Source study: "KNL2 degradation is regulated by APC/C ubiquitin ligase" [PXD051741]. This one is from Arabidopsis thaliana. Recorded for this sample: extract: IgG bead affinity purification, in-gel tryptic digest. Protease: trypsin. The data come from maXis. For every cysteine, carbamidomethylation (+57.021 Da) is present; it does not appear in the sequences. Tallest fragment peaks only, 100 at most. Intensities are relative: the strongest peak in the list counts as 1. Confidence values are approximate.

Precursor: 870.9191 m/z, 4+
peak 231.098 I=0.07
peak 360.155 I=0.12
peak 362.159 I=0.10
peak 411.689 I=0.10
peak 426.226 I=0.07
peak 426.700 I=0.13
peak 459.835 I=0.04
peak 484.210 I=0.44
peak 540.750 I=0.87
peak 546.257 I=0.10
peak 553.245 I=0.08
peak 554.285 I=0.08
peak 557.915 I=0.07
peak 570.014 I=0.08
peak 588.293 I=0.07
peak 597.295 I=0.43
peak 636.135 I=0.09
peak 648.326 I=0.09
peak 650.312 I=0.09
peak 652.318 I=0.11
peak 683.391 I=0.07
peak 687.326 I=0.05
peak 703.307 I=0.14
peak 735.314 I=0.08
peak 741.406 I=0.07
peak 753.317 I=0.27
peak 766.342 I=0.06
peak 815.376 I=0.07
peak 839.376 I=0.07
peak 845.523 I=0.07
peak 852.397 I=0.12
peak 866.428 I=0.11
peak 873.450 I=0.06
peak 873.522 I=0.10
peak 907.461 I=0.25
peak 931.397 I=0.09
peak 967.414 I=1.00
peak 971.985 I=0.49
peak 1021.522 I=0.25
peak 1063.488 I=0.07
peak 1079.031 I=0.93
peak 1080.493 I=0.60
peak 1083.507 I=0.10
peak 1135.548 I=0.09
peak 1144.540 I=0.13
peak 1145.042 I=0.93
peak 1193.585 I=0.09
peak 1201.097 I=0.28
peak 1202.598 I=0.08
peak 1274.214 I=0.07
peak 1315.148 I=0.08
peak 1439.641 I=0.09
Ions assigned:
ion	m/z
y6	766.342
y15++	907.461
y16++ +E	971.985
y16+++	648.326
y17++ +V	1021.522
y18++ +D	1079.031
y19++ +M	1144.540
y20++ +L	1201.097
y22++ +DL	1315.148
b5	553.245
b7 +EA	753.317
b8 +V	852.397
b8++	426.700
b9 +D	967.414
b9++	484.210
b10 +L	1080.493
b10++	540.750
b11 +L	1193.585
b11++	597.295
b13 +MD	1439.641
y19-H2O++	1135.548
b7-H2O	735.314
b10-NH3	1063.488
b11-H2O++	588.293
precursor-H2O++++	866.428
ET internal	231.098
Suggested sequence: HNAETEAVDLLMDVEDLDLLLEHVDNTNFR, 0.90
PTMs: none
Calculated monoisotopic mass: 3479.6515 Da
Error: -1.2 ppm
Matched intensity: 70%
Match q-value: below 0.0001
Residues whose order the peaks leave open: H1-T5, E6-A7, D16-V24, D25-R30